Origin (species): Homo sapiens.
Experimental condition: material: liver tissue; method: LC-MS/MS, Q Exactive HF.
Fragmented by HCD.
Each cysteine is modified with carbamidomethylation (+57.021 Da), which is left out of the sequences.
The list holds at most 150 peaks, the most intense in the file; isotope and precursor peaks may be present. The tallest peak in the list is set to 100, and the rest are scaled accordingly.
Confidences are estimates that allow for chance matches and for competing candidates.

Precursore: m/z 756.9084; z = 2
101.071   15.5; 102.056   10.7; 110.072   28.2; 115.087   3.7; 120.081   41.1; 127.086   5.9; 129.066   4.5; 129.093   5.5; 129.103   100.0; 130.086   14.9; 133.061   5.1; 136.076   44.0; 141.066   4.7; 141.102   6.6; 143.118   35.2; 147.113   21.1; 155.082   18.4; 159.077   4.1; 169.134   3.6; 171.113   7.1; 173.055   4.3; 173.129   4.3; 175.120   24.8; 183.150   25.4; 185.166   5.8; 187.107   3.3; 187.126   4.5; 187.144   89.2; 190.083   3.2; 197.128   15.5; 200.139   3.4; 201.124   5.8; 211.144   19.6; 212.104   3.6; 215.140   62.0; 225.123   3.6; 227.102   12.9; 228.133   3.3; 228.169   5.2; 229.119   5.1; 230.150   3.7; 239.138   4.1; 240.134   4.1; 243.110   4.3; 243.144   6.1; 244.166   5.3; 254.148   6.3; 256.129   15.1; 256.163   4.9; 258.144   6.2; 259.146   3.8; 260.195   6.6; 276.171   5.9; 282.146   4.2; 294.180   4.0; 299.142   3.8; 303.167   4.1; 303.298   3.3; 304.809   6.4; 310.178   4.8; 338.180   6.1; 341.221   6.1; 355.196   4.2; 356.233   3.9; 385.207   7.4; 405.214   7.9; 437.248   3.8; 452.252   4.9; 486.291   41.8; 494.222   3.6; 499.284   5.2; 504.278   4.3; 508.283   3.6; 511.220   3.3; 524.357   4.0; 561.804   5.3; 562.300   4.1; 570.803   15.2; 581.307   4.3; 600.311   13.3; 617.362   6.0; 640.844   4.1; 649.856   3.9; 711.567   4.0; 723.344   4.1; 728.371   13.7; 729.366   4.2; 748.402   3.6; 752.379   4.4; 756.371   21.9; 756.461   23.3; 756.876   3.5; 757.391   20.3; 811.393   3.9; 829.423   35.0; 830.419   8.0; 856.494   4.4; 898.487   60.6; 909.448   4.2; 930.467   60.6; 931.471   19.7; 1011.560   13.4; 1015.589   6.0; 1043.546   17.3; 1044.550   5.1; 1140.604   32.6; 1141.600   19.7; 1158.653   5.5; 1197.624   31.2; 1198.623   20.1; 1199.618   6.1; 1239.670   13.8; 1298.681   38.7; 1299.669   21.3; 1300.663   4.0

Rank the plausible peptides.
TLTGPLTTQYVYR
Probability: 99%
Competing matches: none

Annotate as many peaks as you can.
{"101.071": "imm Q", "127.086": "internal GP-CO", "136.076": "imm Y", "141.066": "internal TG-H2O", "155.082": "internal GP", "159.077": "internal TG", "175.120": "y1", "183.150": "internal PL-CO", "187.144": "a2", "197.128": "b2-H2O", "211.144": "internal PL", "215.140": "b2", "256.129": "internal TGP", "338.180": "y2", "355.196": "b4-H2O", "437.248": "y3", "452.252": "b5-H2O", "494.222": "internal TTQY", "561.804": "y9-H2O(2+)", "562.300": "y9-H2O(2+) isotope", "570.803": "y9(2+)", "600.311": "y4", "640.844": "y11-H2O(2+)", "728.371": "y5", "748.402": "prec-NH3(2+)", "811.393": "y6-H2O", "829.423": "y6", "830.419": "y6 isotope", "930.467": "y7", "931.471": "y7 isotope", "1043.546": "y8", "1044.550": "y8 isotope", "1140.604": "y9", "1141.600": "y9 isotope", "1197.624": "y10", "1198.623": "y10 isotope", "1199.618": "y10 2nd isotope", "1298.681": "y11"}

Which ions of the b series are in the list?
b2.

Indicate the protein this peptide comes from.
Lysosomal proton-coupled steroid conjugate and bile acid symporter SLC46A3 (SLC46A3, Q7Z3Q1), residues 18 to 30.

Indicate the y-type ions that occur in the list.
y1, y2, y3, y4, y5, y6, y7, y8, y9, y10 and y11.

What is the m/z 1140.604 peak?
The ion observed at m/z 1140.604 is y9. It represents the last 9 residues (PLTTQYVYR), charge 1+.